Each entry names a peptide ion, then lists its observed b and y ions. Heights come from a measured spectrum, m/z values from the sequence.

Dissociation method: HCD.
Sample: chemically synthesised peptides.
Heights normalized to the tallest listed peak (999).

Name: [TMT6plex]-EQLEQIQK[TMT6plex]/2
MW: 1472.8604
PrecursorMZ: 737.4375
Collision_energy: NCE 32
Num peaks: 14
359.213 649 b1
376.276 689 y1
487.271 669 b2
504.334 829 y2
600.355 420 b3
617.418 420 y3
729.398 999 b4
745.477 539 y4
857.457 709 b5
874.520 569 y5
970.541 609 b6
987.604 440 y6
1098.599 519 b7
1115.662 440 y7

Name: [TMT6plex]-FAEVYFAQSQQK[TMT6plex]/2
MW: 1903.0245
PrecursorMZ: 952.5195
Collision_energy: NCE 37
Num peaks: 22
376.276 330 y1
377.239 370 b1
448.276 300 b2
504.334 230 y2
577.318 999 b3
632.393 130 y3
676.387 559 b4
719.425 270 y4
839.450 410 b5
847.484 140 y5
918.521 190 y6
986.518 210 b6
1057.556 140 b7
1065.589 150 y7
1185.614 80 b8
1228.652 140 y8
1272.646 30 b9
1327.721 50 y9
1400.705 20 b10
1456.763 30 y10
1527.800 40 y11
1528.763 40 b11

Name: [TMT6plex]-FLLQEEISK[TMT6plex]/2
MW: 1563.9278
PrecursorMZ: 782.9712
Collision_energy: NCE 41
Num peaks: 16
376.276 280 y1
377.239 999 b1
463.308 430 y2
490.323 749 b2
576.392 220 y3
603.407 360 b3
705.434 150 y4
731.465 240 b4
834.477 150 y5
860.508 220 b5
962.536 130 y6
989.551 240 b6
1075.620 90 y7
1102.635 50 b7
1188.704 50 y8
1189.667 30 b8

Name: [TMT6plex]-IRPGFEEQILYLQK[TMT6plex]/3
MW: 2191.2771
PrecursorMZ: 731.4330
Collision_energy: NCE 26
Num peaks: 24
252.671 30 y2²⁺
309.213 60 y3²⁺
376.276 230 y1
390.744 60 y4²⁺
447.287 30 y5²⁺
465.274 50 b6²⁺
499.355 10 b2
504.334 450 y2
529.795 90 b7²⁺
593.825 290 b8²⁺
617.418 380 y3
650.367 619 b9²⁺
706.909 999 b10²⁺
780.482 440 y4
788.440 589 b11²⁺
844.982 280 b12²⁺
893.566 180 y5
909.012 110 b13²⁺
1006.650 30 y6
1058.583 10 b7
1134.708 20 y7
1186.642 30 b8
1299.726 40 b9
1412.810 40 b10

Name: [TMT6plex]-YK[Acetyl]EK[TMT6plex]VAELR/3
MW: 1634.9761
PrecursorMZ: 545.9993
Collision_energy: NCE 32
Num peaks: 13
175.119 130 y1
288.203 569 y2
393.234 20 b1
472.808 30 y6²⁺
525.323 80 b4²⁺
537.329 20 y7²⁺
563.339 20 b2
574.858 100 b5²⁺
610.376 180 b6²⁺
622.382 50 y8²⁺
674.897 999 b7²⁺
692.382 20 b3
731.440 150 b8²⁺

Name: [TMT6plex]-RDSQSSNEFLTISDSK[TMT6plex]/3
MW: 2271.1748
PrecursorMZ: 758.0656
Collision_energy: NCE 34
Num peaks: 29
251.153 40 b2²⁺
358.698 20 b4²⁺
376.276 140 y1
386.271 20 b1
389.729 10 y5²⁺
402.214 20 b5²⁺
445.730 30 b6²⁺
463.308 569 y2
501.298 60 b2
502.752 160 b7²⁺
567.273 999 b8²⁺
578.335 280 y3
588.330 10 b3
640.807 779 b9²⁺
665.367 839 y4
697.349 400 b10²⁺
716.389 20 b4
747.873 260 b11²⁺
778.451 250 y5
804.415 40 b12²⁺
847.931 20 b13²⁺
879.498 250 y6
905.444 30 b14²⁺
992.583 70 y7
1004.496 20 b7
1133.538 70 b8
1139.651 20 y8
1280.607 30 b9
1393.691 10 b10

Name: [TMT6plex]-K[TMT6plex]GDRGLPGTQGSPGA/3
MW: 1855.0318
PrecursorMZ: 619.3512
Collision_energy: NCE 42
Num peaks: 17
147.076 50 y2
244.129 999 y3
331.161 50 y4
380.242 100 b3²⁺
458.292 50 b4²⁺
486.803 50 b5²⁺
543.345 90 b6²⁺
587.428 40 b1
591.872 20 b7²⁺
620.382 90 b8²⁺
670.906 130 b9²⁺
734.935 200 b10²⁺
759.477 120 b3
763.446 230 b11²⁺
806.962 70 b12²⁺
1085.683 30 b6
1340.805 20 b9

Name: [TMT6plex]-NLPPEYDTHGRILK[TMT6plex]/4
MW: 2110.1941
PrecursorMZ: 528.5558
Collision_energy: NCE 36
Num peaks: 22
318.213 40 y6³⁺
344.213 350 b1
351.896 30 y7³⁺
376.276 90 y1
390.238 10 y8³⁺
408.287 80 y5²⁺
444.593 20 y9³⁺
457.297 999 b2
476.816 90 y6²⁺
489.360 30 y2
519.958 30 y11³⁺
527.340 280 y7²⁺
552.309 80 y12³⁺
554.350 30 b3
584.854 240 y8²⁺
602.444 20 y3
666.385 350 y9²⁺
730.907 200 y10²⁺
779.433 480 y11²⁺
780.445 250 b5
827.959 10 y12²⁺
1058.536 10 b7

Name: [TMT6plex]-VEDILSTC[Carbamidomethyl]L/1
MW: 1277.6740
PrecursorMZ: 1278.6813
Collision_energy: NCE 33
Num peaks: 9
292.133 40 y2
329.239 180 b1
393.180 10 y3
458.281 160 b2
573.308 999 b3
686.392 450 b4
799.476 290 b5
886.508 120 b6
987.556 30 b7

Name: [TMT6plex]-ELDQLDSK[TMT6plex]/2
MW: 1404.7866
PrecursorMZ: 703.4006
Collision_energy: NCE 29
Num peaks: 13
359.213 270 b1
376.276 90 y1
463.308 999 y2
472.297 140 b2
578.335 130 y3
587.324 819 b3
691.419 100 y4
715.382 160 b4
819.477 599 y5
828.466 120 b5
934.504 170 y6
943.493 929 b6
1047.588 220 y7

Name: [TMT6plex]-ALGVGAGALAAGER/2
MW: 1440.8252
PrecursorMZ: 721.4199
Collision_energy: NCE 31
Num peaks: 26
175.119 579 y1
301.207 999 b1
304.162 10 y2
361.183 80 y3
414.291 669 b2
432.220 90 y4
471.313 509 b3
503.257 80 y5
570.381 490 b4
616.341 60 y6
627.403 180 b5
687.378 50 y7
698.440 200 b6
744.400 200 y8
755.461 140 b7
815.437 100 y9
826.498 310 b8
872.458 500 y10
939.582 150 b9
971.527 100 y11
1010.620 120 b10
1028.548 440 y12
1081.657 80 b11
1138.678 30 b12
1141.632 280 y13
1267.721 60 b13